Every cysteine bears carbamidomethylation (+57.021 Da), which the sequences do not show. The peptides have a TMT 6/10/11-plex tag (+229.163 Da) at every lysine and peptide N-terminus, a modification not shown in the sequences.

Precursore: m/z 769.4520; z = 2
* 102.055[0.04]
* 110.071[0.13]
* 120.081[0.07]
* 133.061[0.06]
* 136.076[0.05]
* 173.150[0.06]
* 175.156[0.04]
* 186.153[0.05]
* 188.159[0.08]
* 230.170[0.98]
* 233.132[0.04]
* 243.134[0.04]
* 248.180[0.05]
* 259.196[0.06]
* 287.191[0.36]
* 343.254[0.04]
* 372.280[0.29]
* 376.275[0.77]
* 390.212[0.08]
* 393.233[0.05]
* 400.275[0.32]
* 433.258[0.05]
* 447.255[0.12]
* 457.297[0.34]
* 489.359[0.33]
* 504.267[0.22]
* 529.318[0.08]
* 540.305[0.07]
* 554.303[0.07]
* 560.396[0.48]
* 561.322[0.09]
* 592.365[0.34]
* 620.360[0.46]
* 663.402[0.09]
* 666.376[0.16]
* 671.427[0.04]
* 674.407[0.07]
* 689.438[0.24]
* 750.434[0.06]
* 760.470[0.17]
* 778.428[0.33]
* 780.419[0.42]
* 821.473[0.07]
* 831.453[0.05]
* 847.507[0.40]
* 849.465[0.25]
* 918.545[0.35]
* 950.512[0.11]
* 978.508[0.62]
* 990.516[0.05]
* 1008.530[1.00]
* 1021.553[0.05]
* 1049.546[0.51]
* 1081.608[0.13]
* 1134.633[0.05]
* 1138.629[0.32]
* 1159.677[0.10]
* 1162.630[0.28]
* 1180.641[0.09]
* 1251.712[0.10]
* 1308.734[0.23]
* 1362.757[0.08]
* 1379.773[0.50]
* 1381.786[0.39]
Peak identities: {"376.275": "y(1)", "489.359": "y(2)", "560.396": "y(3)", "689.438": "y(4)", "760.470": "y(5)", "847.507": "y(6)", "918.545": "y(7)", "1081.608": "y(8)", "1138.629": "y(9)", "1251.712": "y(10)", "287.191": "b(1)", "400.275": "b(2)", "457.297": "b(3)", "620.360": "b(4)", "778.428": "b(6)", "849.465": "b(7)", "978.508": "b(8)", "1049.546": "b(9)", "1162.630": "b(10)", "671.427": "y(4)-H2O", "831.453": "b(7)-H2O", "259.196": "a(1)", "372.280": "a(2)", "592.365": "a(4)", "750.434": "a(6)", "821.473": "a(7)", "950.512": "a(8)", "1021.553": "a(9)", "1134.633": "a(10)", "102.055": "immonium E", "136.076": "immonium Y", "230.170": "tag ion"}
Matches:
#1 GLGYASAEALK [99%]
Modifications: only the fixed ones
Calculated mass: 1536.8917 Da
Precursor mass error: -1.5 ppm
Backbone bonds with an ion: 10 of 10
Neutral mass: 1536.889 Da

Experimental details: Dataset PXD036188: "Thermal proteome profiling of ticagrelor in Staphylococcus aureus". In terms of species, the sample is from Staphylococcus aureus. Experimental condition: tmt mix: ticagrelor doses and temperatures (2D thermal proteome profiling). Digested with trypsin. Instrument used: Q Exactive.